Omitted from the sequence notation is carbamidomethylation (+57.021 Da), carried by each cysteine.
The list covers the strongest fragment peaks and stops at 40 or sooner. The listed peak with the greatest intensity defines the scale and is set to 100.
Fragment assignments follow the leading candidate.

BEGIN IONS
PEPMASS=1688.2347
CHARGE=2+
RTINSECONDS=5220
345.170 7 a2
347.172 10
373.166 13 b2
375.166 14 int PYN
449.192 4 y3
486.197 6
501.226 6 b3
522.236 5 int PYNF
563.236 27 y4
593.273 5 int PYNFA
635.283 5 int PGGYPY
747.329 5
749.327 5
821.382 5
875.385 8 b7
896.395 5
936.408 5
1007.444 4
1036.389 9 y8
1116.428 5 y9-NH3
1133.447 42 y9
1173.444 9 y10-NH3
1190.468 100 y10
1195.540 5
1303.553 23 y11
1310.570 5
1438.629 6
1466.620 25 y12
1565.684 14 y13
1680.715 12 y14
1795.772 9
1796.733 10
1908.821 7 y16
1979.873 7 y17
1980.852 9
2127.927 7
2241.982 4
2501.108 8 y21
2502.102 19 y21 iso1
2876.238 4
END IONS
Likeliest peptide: WWQPGGYPYNFALDDVYIGPPCTDNCNR
Certainty: confident, 99%
Alternative assignments: none found
Modifications: only the fixed ones; Formula: C153H207N39O45S2; Calculated mass: 3374.4550 Da; Bonds covered: 14 of 27; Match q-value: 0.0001; Measured neutral mass: 3374.455 Da; Order taken from the database: P4-Y7, P8-F11, L13-D14, P21-D24, C26-R28

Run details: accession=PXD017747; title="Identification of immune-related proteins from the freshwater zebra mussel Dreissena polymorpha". Derived from Dreissena polymorpha. The protein sample was treated with trypsin for digestion. The instrument was Q Exactive HF.